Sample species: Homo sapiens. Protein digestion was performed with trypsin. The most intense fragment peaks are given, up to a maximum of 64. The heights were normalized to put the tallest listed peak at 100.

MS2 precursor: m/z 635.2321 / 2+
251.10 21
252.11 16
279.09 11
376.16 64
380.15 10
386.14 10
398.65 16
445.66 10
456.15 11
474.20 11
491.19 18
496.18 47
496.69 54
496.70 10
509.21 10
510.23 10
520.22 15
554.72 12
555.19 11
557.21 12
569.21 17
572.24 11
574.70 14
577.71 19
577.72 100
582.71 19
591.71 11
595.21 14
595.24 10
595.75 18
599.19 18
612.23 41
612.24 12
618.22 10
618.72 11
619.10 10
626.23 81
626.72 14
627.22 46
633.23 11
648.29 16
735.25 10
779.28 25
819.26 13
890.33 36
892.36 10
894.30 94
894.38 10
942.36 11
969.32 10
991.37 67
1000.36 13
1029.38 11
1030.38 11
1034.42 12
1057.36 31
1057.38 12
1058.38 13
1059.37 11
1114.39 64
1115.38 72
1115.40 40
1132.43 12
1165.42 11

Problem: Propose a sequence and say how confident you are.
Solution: DYTY[+79.9663]RDYGH [99%]

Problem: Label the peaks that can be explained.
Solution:
| m/z | ion |
|---|---|
| 376.16 | y3 |
| 491.19 | y4 |
| 890.33 | y6 |
| 445.66 | y6++ |
| 991.37 | y7 |
| 496.18 | y7++ |
| 577.72 | y8++ |
| 279.09 | b2 |
| 380.15 | b3 |
| 779.28 | b5 |
| 894.30 | b6 |
| 1057.36 | b7 |
| 1114.39 | b8 |
| 569.21 | y8-NH3++ |
| 251.10 | a2 |
| 1029.38 | a7 |
| 626.23 | prec-H2O++ |
| 626.72 | prec-NH3++ |
| 496.69 | y7++ isotope |
| 1030.38 | a7 isotope |
| 1115.38 | b8 isotope |

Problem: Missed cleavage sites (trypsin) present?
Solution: 1 (after R5).